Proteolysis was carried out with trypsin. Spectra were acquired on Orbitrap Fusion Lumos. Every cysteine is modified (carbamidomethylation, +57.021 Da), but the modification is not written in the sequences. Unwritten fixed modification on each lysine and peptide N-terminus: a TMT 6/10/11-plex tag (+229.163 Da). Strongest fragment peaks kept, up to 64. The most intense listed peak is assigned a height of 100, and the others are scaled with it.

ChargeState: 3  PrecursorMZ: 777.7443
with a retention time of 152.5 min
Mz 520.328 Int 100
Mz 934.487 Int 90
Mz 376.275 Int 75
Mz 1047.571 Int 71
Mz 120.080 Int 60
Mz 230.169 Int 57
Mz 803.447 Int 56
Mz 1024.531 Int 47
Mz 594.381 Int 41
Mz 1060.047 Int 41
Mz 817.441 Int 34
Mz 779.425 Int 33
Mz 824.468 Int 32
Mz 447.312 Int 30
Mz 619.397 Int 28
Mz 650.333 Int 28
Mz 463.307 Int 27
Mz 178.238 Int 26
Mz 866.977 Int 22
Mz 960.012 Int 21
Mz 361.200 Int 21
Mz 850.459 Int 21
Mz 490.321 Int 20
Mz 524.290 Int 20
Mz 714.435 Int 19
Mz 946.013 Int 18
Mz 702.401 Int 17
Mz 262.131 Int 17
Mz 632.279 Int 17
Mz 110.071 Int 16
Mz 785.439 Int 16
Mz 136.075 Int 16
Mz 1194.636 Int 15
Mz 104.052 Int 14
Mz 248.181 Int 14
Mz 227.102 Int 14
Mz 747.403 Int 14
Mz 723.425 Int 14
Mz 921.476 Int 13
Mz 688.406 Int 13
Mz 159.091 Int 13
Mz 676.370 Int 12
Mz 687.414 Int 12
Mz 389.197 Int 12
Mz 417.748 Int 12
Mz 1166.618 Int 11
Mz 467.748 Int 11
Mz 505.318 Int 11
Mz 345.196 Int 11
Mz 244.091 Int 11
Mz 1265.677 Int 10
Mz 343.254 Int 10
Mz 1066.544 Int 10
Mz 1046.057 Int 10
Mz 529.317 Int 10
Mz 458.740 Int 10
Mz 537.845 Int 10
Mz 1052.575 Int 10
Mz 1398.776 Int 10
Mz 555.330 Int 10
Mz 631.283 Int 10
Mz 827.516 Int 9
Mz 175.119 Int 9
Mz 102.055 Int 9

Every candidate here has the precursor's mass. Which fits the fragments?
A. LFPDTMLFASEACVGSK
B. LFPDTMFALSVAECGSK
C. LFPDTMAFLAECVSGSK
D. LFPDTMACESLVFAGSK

A
b and y ions with a match: 15 for A, 10 for B, 10 for C and 8 for D.

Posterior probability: 0.99
What each peak is: immonium E 102.06, immonium M 104.05, immonium F 120.08, cleaved tag 230.17, b1 343.25, y1 376.28, y2 463.31, b2 490.32, y3 520.33, y4 619.40, b4 702.40, y5 779.43, b5-H2O 785.44, b5 803.45, y6 850.46, b6 934.49, b7 1047.57, y8 1066.54, b8 1194.64, b9 1265.68